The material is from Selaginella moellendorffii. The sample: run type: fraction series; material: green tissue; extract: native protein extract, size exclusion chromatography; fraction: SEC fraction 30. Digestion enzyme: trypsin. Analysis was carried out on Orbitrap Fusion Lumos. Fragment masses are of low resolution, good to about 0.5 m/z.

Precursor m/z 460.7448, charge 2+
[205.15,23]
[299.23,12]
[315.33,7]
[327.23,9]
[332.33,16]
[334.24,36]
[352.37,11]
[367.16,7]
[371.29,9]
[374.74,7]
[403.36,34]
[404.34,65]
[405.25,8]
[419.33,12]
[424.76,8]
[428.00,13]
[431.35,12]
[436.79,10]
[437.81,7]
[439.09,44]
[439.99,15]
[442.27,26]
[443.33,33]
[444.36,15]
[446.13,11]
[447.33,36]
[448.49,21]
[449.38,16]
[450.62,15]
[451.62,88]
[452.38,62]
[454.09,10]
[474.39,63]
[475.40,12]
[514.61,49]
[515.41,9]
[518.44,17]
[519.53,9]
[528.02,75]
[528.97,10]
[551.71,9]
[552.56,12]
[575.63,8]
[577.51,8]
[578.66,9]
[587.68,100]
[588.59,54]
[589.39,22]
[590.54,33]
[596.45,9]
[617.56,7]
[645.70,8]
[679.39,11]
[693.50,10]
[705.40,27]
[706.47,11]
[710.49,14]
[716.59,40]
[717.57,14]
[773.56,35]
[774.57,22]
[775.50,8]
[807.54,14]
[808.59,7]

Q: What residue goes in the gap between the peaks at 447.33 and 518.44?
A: Delta = 71.11; match: alanine (A) (residue mass 71.04).

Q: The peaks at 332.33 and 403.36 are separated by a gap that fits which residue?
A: Gap: 71.03 | Match: alanine (A) | Residue mass: 71.04

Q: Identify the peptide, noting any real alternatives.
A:
* FGEIAAGQK, 0.99

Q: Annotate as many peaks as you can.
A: precursor-H2O++ 451.62; y5 474.39; y7 716.59; b4 447.33; b3 334.24; y8 773.56; y4 403.36; b2 205.15; b5 518.44; y3 332.33; y7 isotope 717.57; y5 isotope 475.40; y3-NH3 315.33

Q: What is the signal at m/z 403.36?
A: Assignment for m/z 403.36: y4, i.e. the last 4 residues (AGQK), charge 1+.

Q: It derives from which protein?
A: PPIase cyclophilin-type domain-containing protein (SELMODRAFT_95976, D8RKY7), residues 35 to 43 (not unique: other genes encoding it, 1).

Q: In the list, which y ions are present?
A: y3, y4, y5, y7 and y8.